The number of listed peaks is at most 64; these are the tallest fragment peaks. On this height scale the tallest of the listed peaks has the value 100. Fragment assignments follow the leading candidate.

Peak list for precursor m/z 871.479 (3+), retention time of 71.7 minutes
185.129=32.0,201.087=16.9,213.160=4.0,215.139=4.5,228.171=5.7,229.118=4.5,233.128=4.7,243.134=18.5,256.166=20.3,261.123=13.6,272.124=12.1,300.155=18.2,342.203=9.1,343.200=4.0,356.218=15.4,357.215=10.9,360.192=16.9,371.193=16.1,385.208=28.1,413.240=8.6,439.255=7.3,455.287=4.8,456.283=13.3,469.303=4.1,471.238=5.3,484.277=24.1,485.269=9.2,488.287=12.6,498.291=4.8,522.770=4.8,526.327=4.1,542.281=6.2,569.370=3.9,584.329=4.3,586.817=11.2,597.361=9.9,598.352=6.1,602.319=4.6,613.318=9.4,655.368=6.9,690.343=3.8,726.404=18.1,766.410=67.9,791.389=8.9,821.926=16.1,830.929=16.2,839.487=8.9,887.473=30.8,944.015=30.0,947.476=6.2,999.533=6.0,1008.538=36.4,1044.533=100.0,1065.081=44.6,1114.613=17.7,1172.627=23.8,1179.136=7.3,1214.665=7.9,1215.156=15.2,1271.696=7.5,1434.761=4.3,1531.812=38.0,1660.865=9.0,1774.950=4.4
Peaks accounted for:
y6 690.34
y7 791.39
y9 947.48
y10 1044.53
y10++ 522.77
y11 1172.63
y11++ 586.82
y12 1271.70
y13 1434.76
y14 1531.81
y14++ 766.41
y15 1660.87
y15++ 830.93
y16++ 887.47
y17++ 944.02
y18++ 1008.54
y19++ 1065.08
y20++ 1114.61
y21++ 1179.14
b2 185.13
b3 256.17
b4 385.21
b5 484.28
b6 597.36
b7 726.40
b8 839.49
y15-H2O++ 821.93
y18-H2O++ 999.53
a3 228.17
a4 357.22
a5 456.28
a6 569.37
int. AE 201.09
int. VL 213.16
int. LE-CO 215.14
int. EV 229.12
int. PY-CO 233.13
int. LE 243.13
int. PY 261.12
int. AAE 272.12
int. AEV 300.16
int. EVL 342.20
int. LEI 356.22
int. PYV 360.19
int. AAEV 371.19
int. AEVL 413.24
int. VLEI 455.29
int. LEII 469.30
int. EVLE 471.24
int. PYVK 488.29
int. EVL 13C 343.20
Likeliest peptide: LAAEVLEIIEPYVKPGVTTGELDR
Match confidence: firm, 99%
Close rivals: none close
Chemical formula: C118H194N28O38
Calculated mass: 2611.4109 Da
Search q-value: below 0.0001
Protein match: Methionine aminopeptidase (map, A0A6L9JJZ3)
Protein's organism: Photorhabdus laumondii
Measured neutral mass: 2611.415 Da
Order not shown by the fragments: L1-A2, G16-V17, T19-R24

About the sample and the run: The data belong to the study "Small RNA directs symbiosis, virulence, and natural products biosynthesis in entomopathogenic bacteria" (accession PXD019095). Organism(s): Photorhabdus laumondii. The protease here was trypsin. Measured on Q Exactive.